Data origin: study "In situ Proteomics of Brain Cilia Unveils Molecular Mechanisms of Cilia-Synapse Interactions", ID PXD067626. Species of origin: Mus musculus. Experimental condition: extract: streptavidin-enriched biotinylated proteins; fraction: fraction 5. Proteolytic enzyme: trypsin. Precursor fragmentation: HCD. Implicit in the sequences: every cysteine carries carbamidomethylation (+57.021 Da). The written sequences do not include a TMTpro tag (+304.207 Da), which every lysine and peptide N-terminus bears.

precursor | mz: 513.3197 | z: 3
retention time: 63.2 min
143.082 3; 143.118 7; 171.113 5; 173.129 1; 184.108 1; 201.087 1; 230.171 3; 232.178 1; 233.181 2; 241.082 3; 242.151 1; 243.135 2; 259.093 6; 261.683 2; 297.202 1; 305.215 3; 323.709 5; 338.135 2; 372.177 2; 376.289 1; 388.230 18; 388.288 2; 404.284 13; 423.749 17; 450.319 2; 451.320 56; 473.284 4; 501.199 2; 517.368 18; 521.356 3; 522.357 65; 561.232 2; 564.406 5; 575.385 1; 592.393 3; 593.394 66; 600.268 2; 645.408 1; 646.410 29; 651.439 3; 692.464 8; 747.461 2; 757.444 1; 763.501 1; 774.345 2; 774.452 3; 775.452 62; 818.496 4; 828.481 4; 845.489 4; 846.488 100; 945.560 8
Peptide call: VLEEAVAAK - 99%
Mods: only the fixed ones
Calculated mass: 1536.9372 Da
Precursor error: +0.0 ppm
Bonds covered: 8 of 8
Protein match: Translation initiation factor eIF2B subunit alpha (Eif2b1, Q99LC8)
Residues: 137-145
Measured neutral mass: 1536.937 Da
Peaks accounted for: 143.082 [AA internal], 143.118 [AV-CO internal], 171.113 [AV internal], 201.087 [EA internal], 241.082 [EE-H2O internal], 242.151 [AVA internal], 243.135 [LE internal], 259.093 [EE internal], 261.683 [y(2)²⁺], 297.202 [y(3)²⁺], 305.215 [cleaved tag], 372.177 [LEE internal], 376.289 [a(1)], 404.284 [b(1)], 451.320 [y(1)], 517.368 [b(2)], 522.357 [y(2)], 575.385 [y(3)-H2O], 593.394 [y(3)], 646.410 [b(3)], 692.464 [y(4)], 747.461 [a(4)], 757.444 [b(4)-H2O], 763.501 [y(5)], 775.452 [b(4)], 818.496 [a(5)], 828.481 [b(5)-H2O], 846.488 [b(5)], 945.560 [b(6)]